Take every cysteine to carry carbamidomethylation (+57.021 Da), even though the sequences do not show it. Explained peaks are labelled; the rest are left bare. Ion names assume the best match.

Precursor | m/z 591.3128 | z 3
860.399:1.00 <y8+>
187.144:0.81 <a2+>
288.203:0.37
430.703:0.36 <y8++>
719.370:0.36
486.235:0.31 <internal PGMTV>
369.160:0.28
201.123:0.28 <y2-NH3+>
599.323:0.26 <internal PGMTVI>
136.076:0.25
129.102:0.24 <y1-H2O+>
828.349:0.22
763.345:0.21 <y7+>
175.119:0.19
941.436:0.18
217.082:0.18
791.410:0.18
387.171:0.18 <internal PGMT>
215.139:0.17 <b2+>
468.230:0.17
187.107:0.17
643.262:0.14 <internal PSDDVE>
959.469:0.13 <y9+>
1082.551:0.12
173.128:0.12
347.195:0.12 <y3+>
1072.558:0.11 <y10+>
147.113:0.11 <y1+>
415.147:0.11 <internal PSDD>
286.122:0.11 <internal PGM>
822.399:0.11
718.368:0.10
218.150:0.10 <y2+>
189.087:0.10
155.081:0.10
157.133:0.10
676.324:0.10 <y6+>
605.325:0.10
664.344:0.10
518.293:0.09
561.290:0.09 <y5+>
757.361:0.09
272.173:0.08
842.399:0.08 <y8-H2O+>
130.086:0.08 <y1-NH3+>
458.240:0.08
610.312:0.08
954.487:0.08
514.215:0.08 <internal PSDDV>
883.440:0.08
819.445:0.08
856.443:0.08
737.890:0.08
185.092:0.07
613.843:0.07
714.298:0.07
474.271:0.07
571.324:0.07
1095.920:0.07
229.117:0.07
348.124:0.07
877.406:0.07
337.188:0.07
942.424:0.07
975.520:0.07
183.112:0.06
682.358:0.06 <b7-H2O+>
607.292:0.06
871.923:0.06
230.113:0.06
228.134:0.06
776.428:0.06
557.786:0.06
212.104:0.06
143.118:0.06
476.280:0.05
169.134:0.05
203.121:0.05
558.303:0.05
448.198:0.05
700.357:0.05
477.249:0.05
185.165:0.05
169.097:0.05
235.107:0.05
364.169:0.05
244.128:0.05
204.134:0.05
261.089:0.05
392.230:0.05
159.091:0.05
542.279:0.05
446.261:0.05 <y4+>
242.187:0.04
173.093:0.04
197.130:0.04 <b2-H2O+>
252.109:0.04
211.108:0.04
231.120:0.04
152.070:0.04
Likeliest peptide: TIPGMTVIVPSDDVEAK (99%)
Theoretical neutral mass: 1770.9074 Da
Precursor error: +5.2 ppm
Backbone bonds with an ion: 11 of 16
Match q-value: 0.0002
From protein: Transketolase, pyridine binding domain protein (ANACAC_01051, B0MBN0)
Protein's organism: Anaerostipes caccae
Observed mass: 1770.917 Da
Residues whose order the peaks leave open: T1-I2, P3-V7

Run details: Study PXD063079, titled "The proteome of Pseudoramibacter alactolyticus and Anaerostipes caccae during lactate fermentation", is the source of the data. Organisms in this study: Anaerostipes caccae and Pseudoramibacter alactolyticus. Sample details: material: cells; time: mid-exponential phase. Enzymatic digestion was performed using trypsin. Spectra from Q Exactive, fragmentation method HCD.